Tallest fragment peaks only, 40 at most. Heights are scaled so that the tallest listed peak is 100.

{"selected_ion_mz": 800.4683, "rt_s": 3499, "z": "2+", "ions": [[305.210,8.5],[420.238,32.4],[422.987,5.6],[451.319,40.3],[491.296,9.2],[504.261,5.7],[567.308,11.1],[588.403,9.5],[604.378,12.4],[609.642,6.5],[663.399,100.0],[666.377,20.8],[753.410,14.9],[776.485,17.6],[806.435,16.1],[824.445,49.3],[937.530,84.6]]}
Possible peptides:
* (tmtpro)-DFVSALPDK(tmtpro) (high)
Molecular formula: C61[13C]14H120N12[15N]4O21; Intensity explained: 87%; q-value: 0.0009
Matched peaks: 420.238 b1, 451.319 y1, 567.308 b2, 663.399 y3, 666.377 b3, 753.410 b4, 776.485 y4, 806.435 b5-H2O, 824.445 b5, 937.530 b6

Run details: The specimen is from Homo sapiens. The sample: run type: fraction series; extract: whole proteome (no phospho-enrichment); tmt channels: vehicle (DMSO) or ALK inhibitor (AL1), monoculture or coculture with fibroblasts, 4 replicates each; fraction: 16. Proteolysis was carried out with trypsin. The data come from Q Exactive.